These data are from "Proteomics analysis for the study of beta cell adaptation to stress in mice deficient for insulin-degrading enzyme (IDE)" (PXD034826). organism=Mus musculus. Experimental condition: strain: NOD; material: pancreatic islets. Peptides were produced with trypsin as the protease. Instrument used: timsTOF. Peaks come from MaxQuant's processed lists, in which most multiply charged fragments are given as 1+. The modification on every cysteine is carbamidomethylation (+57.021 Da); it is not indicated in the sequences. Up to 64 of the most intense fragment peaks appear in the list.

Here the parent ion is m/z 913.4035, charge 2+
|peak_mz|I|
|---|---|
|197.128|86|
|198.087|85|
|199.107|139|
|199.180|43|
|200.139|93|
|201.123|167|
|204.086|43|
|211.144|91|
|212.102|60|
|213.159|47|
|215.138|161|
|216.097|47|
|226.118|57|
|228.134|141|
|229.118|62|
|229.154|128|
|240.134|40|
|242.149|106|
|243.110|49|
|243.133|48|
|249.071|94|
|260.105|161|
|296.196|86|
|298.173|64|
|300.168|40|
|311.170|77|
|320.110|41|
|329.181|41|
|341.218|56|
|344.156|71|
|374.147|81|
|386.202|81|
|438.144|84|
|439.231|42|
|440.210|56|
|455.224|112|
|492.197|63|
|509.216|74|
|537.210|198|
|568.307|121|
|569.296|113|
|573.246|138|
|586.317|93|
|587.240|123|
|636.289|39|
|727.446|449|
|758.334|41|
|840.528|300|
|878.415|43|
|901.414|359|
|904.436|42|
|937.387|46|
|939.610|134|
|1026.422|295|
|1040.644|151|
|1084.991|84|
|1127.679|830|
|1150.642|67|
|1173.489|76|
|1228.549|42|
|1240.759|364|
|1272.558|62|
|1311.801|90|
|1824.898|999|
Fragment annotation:
y2	249.071
b2	260.105
y3	320.110
b3	374.147
a4	509.216
b4	537.210
b5	636.289
y7-H2O	758.334
b7	937.387
y10-NH3	1173.489
y11-NH3	1272.558
Call: VCNYVDWIQNTIADN(deam)
Conf.: more likely than not, 70%
Other contenders: none of these (less likely, 30%)
Measured neutral mass: 1824.792 Da